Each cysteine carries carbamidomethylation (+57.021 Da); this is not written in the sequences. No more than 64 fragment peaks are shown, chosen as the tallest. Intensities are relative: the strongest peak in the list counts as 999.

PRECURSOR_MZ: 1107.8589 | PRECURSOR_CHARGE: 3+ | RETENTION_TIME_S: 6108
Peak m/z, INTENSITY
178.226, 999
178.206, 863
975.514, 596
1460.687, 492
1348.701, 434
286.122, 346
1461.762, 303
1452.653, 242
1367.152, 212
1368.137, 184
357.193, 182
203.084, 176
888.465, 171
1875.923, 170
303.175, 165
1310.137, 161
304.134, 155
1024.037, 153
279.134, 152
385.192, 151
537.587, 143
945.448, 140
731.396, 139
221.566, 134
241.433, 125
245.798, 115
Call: MATVWDEAEQDGIGEEVLK(+114.04)MSTEEIIQR (high, 90%)
Matched intensity: 42%
Cleavages seen: 9 of 27
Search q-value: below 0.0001
From protein: 26S proteasome regulatory subunit 6A (PSMC3, P17980)
Protein's organism: Homo sapiens
Measured neutral mass: 3320.555 Da
Peak annotations: 203.084 -> b2; 286.122 -> b3-H2O; 303.175 -> y2; 304.134 -> b3; 385.192 -> b4-H2O; 731.396 -> y11 2+; 888.465 -> y7; 975.514 -> y8; 1348.701 -> y10; 1367.152 -> y23 2+; 1461.762 -> y11; 1875.923 -> y15

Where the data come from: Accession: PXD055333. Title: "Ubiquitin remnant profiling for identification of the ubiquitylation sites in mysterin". Source species: Homo sapiens. Sample details: strain: HEK293T; material: cells; genotype: mysterin wild type overexpression; extract: K-ε-GG ubiquitin remnant peptide enrichment. Digest: trypsin. The mass spectrometer used was Orbitrap Fusion Lumos, with HCD as the fragmentation method.